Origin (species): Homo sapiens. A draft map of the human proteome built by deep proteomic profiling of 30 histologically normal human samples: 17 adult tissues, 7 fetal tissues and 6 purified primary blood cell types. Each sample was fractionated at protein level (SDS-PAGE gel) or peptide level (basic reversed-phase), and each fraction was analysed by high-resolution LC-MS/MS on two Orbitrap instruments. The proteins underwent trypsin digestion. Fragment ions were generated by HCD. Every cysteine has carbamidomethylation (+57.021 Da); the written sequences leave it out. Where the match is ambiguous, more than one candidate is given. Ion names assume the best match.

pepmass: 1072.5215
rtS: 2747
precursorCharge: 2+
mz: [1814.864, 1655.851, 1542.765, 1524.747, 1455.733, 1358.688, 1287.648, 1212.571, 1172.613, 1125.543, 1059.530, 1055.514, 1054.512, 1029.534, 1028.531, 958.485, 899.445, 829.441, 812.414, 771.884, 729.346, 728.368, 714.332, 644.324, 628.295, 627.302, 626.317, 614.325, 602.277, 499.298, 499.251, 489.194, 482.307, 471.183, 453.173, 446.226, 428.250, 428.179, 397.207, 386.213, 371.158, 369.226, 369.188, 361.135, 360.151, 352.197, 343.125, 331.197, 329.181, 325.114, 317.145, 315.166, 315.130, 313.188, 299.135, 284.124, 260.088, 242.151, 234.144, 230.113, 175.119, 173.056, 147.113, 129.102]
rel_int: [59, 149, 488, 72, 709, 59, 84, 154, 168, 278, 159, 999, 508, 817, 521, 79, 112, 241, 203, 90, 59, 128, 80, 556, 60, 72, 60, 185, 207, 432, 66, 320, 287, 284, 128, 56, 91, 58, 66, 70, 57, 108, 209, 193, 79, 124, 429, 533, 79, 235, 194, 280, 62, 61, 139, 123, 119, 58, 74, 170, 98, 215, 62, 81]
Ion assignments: 147.113: y1 +K | 234.144: y2 +S | 331.197: y3 +P | 446.226: y4 +D | 644.324: y6 +PT | 829.441: y8 +GK | 958.485: y9 +E | 1059.530: y10 +T | 1172.613: y11 +L | 1287.648: y12 +D | 1358.688: y13 +A | 1455.733: y14 +P | 728.368: y14^2 | 1542.765: y15 +S | 771.884: y15^2 | 1655.851: y16 +L | 173.056: b1 +[+43.0058]-E | 260.088: b2 +S | 361.135: b3 +T | 489.194: b4 +Q | 602.277: b5 +L | 129.102: y1-H2O | 313.188: y3-H2O | 626.317: y6-H2O | 627.302: y6-NH3 | 812.414: y8-NH3 | 1524.747: y15-H2O | 343.125: b3-H2O | 471.183: b4-H2O | 230.113: internal TQ | 242.151: internal QL | 284.124: internal PAD | 299.135: internal STQ-H2O | 315.166: internal EGK | 317.145: internal STQ | 329.181: internal QLS | 371.158: internal SPAD | 397.207: internal PADL
Best candidate: [+43.0058]-ESTQLSPADLTEGKPTDPSK
Probability: 99%
Elemental formula: C89H146N24O37 | Mass error: +0.2 ppm | Explained intensity: 55% | Measured neutral mass: 2143.028 Da